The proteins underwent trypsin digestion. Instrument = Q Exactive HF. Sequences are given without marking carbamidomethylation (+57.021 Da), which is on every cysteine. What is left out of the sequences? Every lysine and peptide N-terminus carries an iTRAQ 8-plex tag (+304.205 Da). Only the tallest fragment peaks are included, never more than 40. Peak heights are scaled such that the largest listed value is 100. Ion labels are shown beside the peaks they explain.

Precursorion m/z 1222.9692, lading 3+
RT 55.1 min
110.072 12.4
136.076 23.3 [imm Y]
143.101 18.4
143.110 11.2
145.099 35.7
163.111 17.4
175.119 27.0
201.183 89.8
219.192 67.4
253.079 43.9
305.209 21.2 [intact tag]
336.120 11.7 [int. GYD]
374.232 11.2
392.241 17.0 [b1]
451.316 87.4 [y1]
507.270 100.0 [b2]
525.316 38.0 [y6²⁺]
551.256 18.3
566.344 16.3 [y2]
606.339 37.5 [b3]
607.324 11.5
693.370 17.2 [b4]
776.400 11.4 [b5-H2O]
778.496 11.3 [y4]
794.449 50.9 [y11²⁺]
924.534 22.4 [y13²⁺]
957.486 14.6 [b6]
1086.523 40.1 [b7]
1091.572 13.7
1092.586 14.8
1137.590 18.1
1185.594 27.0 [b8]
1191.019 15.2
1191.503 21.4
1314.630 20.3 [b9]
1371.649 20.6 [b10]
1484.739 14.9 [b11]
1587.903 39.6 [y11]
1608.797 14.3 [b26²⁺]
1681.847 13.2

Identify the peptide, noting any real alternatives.
1. SDVSTYEVEGIGYDFIPNVLDRDLVDK (confidence 99%)

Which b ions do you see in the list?
b1, b2, b3, b4, b6, b7, b8, b9, b10, b11 and b26.